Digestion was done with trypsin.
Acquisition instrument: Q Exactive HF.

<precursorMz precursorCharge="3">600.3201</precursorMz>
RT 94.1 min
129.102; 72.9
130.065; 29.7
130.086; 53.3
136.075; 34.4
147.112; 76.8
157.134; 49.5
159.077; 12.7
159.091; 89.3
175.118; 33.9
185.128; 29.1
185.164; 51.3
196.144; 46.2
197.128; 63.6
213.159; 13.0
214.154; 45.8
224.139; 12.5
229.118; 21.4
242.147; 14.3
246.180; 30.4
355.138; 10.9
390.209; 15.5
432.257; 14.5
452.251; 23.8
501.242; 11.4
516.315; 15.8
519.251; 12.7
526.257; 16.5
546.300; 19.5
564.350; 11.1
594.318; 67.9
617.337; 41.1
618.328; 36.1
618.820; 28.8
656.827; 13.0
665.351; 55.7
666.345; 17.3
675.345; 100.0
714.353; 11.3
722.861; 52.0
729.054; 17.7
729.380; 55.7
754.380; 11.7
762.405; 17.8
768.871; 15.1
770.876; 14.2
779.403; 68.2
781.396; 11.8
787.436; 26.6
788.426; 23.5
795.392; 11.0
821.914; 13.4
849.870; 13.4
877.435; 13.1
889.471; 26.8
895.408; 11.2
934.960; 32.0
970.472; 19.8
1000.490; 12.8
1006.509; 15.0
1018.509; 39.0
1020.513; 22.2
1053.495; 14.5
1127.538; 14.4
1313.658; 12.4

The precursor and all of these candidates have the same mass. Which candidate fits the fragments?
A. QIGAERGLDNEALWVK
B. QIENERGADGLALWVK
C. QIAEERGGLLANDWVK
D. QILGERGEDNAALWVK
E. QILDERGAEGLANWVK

Chosen: E (QILDERGAEGLANWVK). Looking at matched b and y ions, we get 5 for A, 5 for B, 5 for C, 6 for D and 10 for E.

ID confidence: very strong, 99%
Labelled peaks:
675.35	b(13)-H2O^2
159.09	immonium W
147.11	y(1)
129.10	y(1)-H2O
779.40	y(14)^2
594.32	prec-H2O^3
665.35	y(12)^2
130.09	y(1)-NH3
722.86	y(13)^2
157.13	internal LA-CO
214.15	a(2)
617.34	y(5)
618.33	b(12)-H2O^2
246.18	y(2)
185.13	internal LA
618.82	b(12)-NH3^2
787.44	y(7)
452.25	b(4)-H2O
229.12	internal LD
546.30	y(4)
526.26	b(10)-H2O^2
768.87	b(14)-NH3^2
432.26	y(3)
242.15	b(2)
656.83	y(12)-NH3^2
224.14	b(2)-H2O
714.35	y(13)-NH3^2
795.39	b(7)-NH3